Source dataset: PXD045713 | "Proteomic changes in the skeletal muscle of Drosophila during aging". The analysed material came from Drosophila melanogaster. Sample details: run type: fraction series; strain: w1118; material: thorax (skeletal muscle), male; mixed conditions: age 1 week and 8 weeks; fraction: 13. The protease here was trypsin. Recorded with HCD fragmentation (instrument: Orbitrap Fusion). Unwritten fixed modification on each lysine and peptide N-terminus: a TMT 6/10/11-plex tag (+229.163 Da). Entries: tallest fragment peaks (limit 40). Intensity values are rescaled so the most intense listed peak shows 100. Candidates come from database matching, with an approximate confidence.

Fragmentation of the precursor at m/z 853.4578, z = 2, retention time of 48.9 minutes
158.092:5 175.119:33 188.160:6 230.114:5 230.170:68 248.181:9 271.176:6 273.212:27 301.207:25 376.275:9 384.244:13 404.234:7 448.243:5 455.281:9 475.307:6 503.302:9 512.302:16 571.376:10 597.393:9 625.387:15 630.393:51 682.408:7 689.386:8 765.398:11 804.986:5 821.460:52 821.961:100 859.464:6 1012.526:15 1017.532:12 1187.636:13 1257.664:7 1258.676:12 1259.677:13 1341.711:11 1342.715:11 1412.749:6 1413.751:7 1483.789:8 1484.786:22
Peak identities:
y1	175.119
y5	630.393
y7	859.464
y9	1017.532
y11	1187.636
y12	1258.676
b1	301.207
b2	448.243
b5	689.386
y1-NH3	158.092
y2-NH3	271.176
y13-CH4SO	1341.711
b2-CH4SO	384.244
b3-CH4SO	455.281
b4-CH4SO	512.302
b5-CH4SO	625.387
b6-CH4SO	682.408
b9-CH4SO	1012.526
a1	273.212
parent-CH4SO 2+	821.460
intact tag	230.170
parent-CH4SO 2+ M+1	821.961
y12 M+1	1259.677
y13-CH4SO M+1	1342.715
Call: AM[Oxidation]AGIGTNDTQLIR
ID confidence: 99%
Molecular formula: C68[13C]4H125N20[15N]O24S
Explained intensity: 80%
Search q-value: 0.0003
Taxon: Drosophila melanogaster
Residues the ladder does not order: G4-I5, G6-T7, N8-D9, T10-I13